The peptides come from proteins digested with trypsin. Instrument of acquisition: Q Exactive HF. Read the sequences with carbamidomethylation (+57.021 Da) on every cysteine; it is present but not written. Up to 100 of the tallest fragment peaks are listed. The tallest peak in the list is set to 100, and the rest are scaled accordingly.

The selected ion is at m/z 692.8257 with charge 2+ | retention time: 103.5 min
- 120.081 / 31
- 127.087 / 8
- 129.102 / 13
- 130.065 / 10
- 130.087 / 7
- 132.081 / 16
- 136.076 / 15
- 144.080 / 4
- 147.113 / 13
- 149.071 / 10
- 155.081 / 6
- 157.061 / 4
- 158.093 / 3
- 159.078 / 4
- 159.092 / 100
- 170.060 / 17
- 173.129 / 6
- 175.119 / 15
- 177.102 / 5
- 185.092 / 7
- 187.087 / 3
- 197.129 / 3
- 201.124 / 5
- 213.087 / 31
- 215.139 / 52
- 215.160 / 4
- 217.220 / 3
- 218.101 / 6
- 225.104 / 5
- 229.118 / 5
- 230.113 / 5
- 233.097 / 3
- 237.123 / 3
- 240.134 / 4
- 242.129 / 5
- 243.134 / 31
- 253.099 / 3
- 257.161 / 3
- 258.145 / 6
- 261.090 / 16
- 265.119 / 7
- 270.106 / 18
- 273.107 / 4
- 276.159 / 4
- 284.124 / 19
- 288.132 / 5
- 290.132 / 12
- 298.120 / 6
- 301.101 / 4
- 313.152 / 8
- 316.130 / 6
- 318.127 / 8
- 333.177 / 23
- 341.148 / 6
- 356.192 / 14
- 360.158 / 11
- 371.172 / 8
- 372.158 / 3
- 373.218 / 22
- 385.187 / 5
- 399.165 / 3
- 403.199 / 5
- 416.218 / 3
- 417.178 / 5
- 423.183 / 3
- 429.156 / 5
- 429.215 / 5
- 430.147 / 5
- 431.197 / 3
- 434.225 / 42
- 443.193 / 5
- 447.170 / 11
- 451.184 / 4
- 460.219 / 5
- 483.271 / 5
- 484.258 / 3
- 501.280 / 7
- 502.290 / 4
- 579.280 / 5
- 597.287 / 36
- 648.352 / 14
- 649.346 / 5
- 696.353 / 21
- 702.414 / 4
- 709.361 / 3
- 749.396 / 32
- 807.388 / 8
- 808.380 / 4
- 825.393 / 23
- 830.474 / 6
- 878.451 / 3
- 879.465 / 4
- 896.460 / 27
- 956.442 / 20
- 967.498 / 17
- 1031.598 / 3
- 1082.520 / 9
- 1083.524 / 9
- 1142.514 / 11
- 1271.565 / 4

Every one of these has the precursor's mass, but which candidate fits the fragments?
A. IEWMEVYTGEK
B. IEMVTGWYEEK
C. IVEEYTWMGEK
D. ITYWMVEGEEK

A fits best.

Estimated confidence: high, 99%
Matched peaks: 147.11 (y1), 276.16 (y2), 333.18 (y3), 434.23 (y4), 597.29 (y5), 696.35 (y6), 825.39 (y7), 956.44 (y8), 1142.51 (y9), 1271.57 (y10), 243.13 (b2), 429.22 (b3), 129.10 (y1-H2O), 130.09 (y1-NH3), 258.15 (y2-H2O), 416.22 (y4-H2O), 579.28 (y5-H2O), 807.39 (y7-H2O), 808.38 (y7-NH3), 215.14 (a2), 159.08 (internal TG), 201.12 (internal EV-CO), 229.12 (internal EV), 233.10 (internal ME-CO), 237.12 (internal YT-CO), 261.09 (internal ME), 265.12 (internal YT), 288.13 (internal EW-CO), 290.13 (internal WM-CO), 298.12 (internal EW-H2O), 316.13 (internal EW), 318.13 (internal WM), 360.16 (internal MEV), 429.16 (internal EWM-H2O), 447.17 (internal EWM), 451.18 (internal YTGE), 136.08 (imm. Y), 159.09 (imm. W)
Likely co-fragmented peptide: FGPDAFTFQPTR/2 at m/z 692.34, with 175.12 (y1), 373.22 (y3), 417.18 (b4), 501.28 (y4), 749.40 (y6), 896.46 (y7), 967.50 (y8), 1082.52 (y9)